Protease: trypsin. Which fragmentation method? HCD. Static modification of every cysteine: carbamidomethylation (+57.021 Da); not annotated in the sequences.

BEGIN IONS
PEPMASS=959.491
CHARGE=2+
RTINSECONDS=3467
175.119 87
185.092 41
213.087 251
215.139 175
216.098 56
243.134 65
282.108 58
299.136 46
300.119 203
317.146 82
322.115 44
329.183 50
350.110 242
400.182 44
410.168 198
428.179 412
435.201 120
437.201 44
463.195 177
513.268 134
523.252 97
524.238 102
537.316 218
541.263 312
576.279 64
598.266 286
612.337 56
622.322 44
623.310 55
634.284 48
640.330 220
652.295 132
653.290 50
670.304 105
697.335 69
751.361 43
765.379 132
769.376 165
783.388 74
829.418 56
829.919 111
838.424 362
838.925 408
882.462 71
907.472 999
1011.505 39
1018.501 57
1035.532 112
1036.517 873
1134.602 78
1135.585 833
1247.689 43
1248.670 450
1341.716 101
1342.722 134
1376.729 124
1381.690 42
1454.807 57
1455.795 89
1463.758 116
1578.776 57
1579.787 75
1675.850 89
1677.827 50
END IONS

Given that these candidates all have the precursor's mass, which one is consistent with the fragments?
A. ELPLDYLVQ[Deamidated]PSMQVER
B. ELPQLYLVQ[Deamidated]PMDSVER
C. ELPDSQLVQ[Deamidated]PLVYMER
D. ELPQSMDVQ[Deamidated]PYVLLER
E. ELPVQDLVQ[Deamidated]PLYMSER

C, ELPDSQLVQ[Deamidated]PLVYMER.

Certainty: very high, 99%
Interpreted peaks: y7 907.47, y8 1036.52, y9 1135.59, y10 1248.67, int. PDSQ 428.18, y14 2+ isotope 838.93, y14 2+ 838.42, int. PDSQL 541.26, y4 598.27, int. PD 213.09, int. PDSQLV 640.33, int. PDS 300.12, a2 215.14, b6-H2O 652.30, b7-H2O 765.38, y11 1376.73, y3 435.20, y12 1463.76, y14-H2O 2+ isotope 829.92, b6 670.30, b5-H2O 524.24, y14 1675.85, y1 175.12, y13 isotope 1579.79, b7 783.39, b8 882.46, y5 697.34, b2 243.13, int. PDS-H2O 282.11, y13 1578.78, y8-H2O 1018.50, int. SQ 216.10, y14-H2O 2+ 829.42, int. SQL 329.18, b4-H2O 437.20, int. PD-CO 185.09, b9 1011.51